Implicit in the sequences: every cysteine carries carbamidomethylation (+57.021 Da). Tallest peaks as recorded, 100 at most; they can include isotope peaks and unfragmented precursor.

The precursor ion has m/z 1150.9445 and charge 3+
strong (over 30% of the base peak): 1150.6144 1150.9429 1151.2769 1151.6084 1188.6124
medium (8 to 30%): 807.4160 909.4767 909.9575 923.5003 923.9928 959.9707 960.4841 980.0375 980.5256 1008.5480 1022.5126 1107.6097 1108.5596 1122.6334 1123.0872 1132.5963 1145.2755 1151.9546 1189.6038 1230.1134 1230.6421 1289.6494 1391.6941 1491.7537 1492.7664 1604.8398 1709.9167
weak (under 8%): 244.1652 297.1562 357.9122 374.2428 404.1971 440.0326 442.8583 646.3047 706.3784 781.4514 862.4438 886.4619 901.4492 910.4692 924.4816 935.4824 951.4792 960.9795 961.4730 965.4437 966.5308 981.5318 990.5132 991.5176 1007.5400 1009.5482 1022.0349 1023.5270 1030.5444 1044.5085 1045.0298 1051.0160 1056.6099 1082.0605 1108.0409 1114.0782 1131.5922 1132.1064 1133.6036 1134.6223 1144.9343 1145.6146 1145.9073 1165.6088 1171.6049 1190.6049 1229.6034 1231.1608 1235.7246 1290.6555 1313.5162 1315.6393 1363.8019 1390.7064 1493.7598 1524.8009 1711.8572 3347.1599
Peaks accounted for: y2 244.1652 | y3 404.1971 | y15-18^2 862.4438 | b17^2 923.5003 | b18^2 980.0375 | y8 990.5132 | y8 iso1 991.5176 | b19-17^2 1022.0349 | b19^2 1030.5444 | y20^2 1108.0409 | b10 1122.6334 | b21-17^2 1123.0872 | b21^2 1131.5922 | parent-17^3 1144.9343 | parent-17^3 iso1 1145.2755 | parent-17^3 iso2 1145.6146 | parent^3 1150.6144 | parent^3 iso1 1150.9429 | parent^3 iso2 1151.2769 | parent^3 iso3 1151.6084 | y10-17 1171.6049 | y10 1188.6124 | b23^2 1230.6421 | b11 1235.7246 | y11 1289.6494 | y11 iso1 1290.6555 | b12 1363.8019 | y12 1390.7064 | y13 1491.7537 | y13 iso1 1492.7664 | y13 iso2 1493.7598 | y14 1604.8398
Leading candidate: LASPELERLIIQSSNGHITTTPTPTQFLCPK picked at isotope +1 - 60%; else LASPELERLIIQSSN(deam)GHITTTPTPTQFLCPK - 30%
Source protein: Transcription factor Jun (JUN, P05412)
Taxon: Homo sapiens
Precursor neutral mass: 3449.812 Da (M+1 peak)

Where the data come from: This one is from Homo sapiens. Conditions of this sample: strain: U2OS; treatment: hydroxyurea; time: 24 h; extract: His10-SUMO-2 conjugate purification (denaturing). The digesting enzyme was trypsin. Fragmentation: HCD.